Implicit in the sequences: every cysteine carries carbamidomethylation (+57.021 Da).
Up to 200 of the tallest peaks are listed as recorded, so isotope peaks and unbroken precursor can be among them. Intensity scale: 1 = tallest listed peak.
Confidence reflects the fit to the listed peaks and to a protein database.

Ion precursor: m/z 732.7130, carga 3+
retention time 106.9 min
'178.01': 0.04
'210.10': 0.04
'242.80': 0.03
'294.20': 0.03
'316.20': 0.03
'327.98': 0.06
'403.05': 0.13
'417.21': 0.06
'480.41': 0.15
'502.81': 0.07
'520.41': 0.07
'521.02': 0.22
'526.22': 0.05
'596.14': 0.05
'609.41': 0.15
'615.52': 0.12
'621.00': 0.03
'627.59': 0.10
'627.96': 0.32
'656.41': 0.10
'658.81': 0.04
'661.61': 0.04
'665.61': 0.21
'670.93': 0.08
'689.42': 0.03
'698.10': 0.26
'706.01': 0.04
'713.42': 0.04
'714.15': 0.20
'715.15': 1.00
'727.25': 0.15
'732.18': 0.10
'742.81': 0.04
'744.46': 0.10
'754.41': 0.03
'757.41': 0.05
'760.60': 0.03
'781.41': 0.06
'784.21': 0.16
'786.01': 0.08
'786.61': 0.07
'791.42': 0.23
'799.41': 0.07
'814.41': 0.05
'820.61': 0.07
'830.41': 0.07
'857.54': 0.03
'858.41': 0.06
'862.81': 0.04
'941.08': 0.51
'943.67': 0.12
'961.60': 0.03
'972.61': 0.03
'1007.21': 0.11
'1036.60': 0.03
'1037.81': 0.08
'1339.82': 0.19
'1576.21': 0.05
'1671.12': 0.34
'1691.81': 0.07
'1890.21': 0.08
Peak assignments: y5 615.52, y6 +E 744.46, y7 +L 857.54, y14 1671.12, y16^2 +PI 941.08, y18^3 +EE 714.15, b3 +GEE 316.20, b8 943.67, b9^2 +P 521.02, b11^2 +AE 621.00, b12 +V 1339.82, b14^2 +LE 791.42, b6-H2O 609.41, b12-H2O^2 661.61, y11^2 or b6 627.59
Call: GEEPITCRPAEVLEPELEK, 99%
Molecular formula: C94H154N24O34S; Error: +17.8 ppm; Share of listed intensity explained: 35%; Backbone bonds with an ion: 9 of 18; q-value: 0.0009; Source protein: Pyruvate carboxylase subunit B, PycB-like (dnl_16480, A0A975GFN9); Position in protein: 426-444; Protein's organism: Desulfonema limicola; Observed mass: 2195.117 Da; Residues the ladder does not order: P4-I5, T6-R8, A10-E11, P15-K19

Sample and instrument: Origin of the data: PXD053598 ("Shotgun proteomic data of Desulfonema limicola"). In terms of species, the sample is from Desulfonema limicola str. Jadebusen. Conditions of this sample: strain: Jadebusen; material: cells; extract: whole-cell urea/thiourea lysate, tryptic in-solution digest (shotgun). Digestion was done with trypsin. Instrument used: Bruker Daltonics amaZon series. Expect fragment mass errors of up to 0.5 m/z.